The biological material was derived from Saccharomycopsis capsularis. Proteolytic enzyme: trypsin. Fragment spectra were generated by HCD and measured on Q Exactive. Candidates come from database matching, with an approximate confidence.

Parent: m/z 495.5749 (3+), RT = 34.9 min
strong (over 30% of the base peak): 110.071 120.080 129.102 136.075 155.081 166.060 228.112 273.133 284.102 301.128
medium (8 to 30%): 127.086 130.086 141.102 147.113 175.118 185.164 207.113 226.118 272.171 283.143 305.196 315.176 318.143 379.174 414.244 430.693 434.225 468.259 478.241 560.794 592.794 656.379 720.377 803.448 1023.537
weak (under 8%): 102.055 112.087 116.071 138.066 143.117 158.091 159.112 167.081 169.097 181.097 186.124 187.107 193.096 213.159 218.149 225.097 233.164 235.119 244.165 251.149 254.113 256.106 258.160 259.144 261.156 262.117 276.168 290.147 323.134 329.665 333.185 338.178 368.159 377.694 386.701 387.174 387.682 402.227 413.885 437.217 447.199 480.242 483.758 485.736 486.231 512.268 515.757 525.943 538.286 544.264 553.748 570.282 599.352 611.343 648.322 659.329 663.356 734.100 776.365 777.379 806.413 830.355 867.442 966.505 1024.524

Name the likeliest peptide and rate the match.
{"YHPGYFGK(+57.02)VGM(+15.99)R": "probable, 90%"}

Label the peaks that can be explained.
175.118 -> y1, 379.174 -> y3, 478.241 -> y4, 663.356 -> y5, 720.377 -> y6, 867.442 -> y7, 434.225 -> y7^2, 515.757 -> y8^2, 544.264 -> y9^2, 592.794 -> y10^2, 301.128 -> b2, 158.091 -> y1-NH3, 315.176 -> y3-CH4SO, 414.244 -> y4-CH4SO, 656.379 -> y6-CH4SO, 803.448 -> y7-CH4SO, 402.227 -> y7-CH4SO^2, 966.505 -> y8-CH4SO, 483.758 -> y8-CH4SO^2, 1023.537 -> y9-CH4SO, 512.268 -> y9-CH4SO^2, 560.794 -> y10-CH4SO^2, 273.133 -> a2, 318.143 -> int(PGY), 368.159 -> int(GYF), 110.071 -> Imm-H, 112.087 -> Imm-R-NH3, 120.080 -> Imm-F, 136.075 -> Imm-Y

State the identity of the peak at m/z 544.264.
m/z 544.264 is assigned as y9^2, that is, the last 9 residues (GYFGKVGMR), charge 2+.

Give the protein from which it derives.
60S ribosomal protein L28 (DASC09_047470, A0AAV5QRA4, Saccharomycopsis crataegensis), residues 48 to 59.